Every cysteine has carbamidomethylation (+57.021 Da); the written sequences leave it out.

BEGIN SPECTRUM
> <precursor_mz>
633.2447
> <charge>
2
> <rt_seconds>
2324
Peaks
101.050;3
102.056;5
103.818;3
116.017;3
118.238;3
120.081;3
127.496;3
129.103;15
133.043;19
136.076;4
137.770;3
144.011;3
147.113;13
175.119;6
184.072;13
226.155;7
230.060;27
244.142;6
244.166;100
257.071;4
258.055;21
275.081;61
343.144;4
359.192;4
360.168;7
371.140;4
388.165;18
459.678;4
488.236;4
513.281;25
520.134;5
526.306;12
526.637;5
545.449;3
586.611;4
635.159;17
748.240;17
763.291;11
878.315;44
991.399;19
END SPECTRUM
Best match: CNIN(deam)CDEDPK (prob. 0.99)
Monoisotopic mass: 1264.4700 Da | Mass error: +3.8 ppm | Share of listed intensity explained: 68% | From protein: Alpha-N-acetylgalactosaminidase (NAGA, P17050) | Residues: 38-47 | Organism: Homo sapiens | Neutral mass: 1264.475 Da | Order not shown by the fragments: C1-N2, C5-D6
Labelled peaks: E immonium 102.06, y1-18 129.10, a1 133.04, y1 147.11, y2-18 226.16, y2 244.17, b2-18 257.07, b2-17 258.06, b2 275.08, y3 359.19, a3 360.17, b3-17 371.14, b3 388.17, y4 488.24, int(N(deam)CDE) 520.13, y6 763.29, y7 878.32, y8 991.40

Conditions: Species: Homo sapiens. Cleavage enzyme: trypsin. Fragmentation by HCD.